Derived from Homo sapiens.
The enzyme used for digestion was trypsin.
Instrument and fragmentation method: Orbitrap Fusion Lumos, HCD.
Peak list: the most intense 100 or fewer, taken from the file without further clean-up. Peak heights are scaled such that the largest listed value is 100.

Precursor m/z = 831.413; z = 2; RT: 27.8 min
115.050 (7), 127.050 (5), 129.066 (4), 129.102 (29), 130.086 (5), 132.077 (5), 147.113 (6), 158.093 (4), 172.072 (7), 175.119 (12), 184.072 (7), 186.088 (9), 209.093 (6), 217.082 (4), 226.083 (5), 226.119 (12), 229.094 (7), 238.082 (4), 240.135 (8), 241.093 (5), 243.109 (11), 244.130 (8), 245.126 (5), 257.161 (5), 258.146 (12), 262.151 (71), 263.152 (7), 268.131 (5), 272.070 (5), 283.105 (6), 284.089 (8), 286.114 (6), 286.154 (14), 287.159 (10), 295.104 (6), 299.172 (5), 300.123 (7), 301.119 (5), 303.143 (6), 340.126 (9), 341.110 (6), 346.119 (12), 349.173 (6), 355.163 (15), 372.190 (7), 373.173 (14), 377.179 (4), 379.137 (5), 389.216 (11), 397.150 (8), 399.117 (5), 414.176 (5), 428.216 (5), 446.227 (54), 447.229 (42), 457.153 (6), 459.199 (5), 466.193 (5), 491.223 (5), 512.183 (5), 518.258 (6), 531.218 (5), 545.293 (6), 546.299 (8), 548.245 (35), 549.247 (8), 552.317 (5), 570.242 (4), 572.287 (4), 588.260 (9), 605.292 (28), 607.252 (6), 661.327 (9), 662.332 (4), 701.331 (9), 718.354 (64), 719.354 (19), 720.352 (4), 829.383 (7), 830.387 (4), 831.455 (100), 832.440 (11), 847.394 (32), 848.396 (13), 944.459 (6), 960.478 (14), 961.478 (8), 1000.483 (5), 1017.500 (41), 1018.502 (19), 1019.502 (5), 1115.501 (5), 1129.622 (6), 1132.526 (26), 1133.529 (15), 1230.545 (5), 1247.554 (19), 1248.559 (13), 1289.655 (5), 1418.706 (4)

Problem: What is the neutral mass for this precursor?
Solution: Applying (m/z − 1.00728) × 2 yields 1660.811 Da.

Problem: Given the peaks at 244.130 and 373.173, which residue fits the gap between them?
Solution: A gap of 129.043 fits glutamate (E), residue mass 129.043.

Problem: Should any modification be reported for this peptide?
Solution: Yes, specifically carbamidomethylation on C4.

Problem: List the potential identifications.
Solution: DKEC[+57.0215]GQLLISENQK (near certain, 99%)

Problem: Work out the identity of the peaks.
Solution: 129.10 [y1-H2O], 130.09 [y1-NH3], 147.11 [y1], 226.12 [b2-H2O], 244.13 [b2], 257.16 [y2-H2O], 258.15 [y2-NH3], 355.16 [b3-H2O], 372.19 [y3-NH3], 373.17 [b3], 389.22 [y3], 518.26 [y4], 588.26 [y5-NH3], 605.29 [y5], 944.46 [b8], 1129.62 [y10], 1289.66 [y11], 1418.71 [y12]
Likely interfering peptide: GGGGGQDNGLEGLGNDSR, 2+, precursor 830.37. Ions: 115.05 [b2], 172.07 [b3], 175.12 [y1], 229.09 [b4], 262.15 [y2], 286.11 [b5], 377.18 [y3], 414.18 [b6], 491.22 [y4], 548.25 [y5], 661.33 [y6], 718.35 [y7], 847.39 [y8], 960.48 [y9], 1017.50 [y10]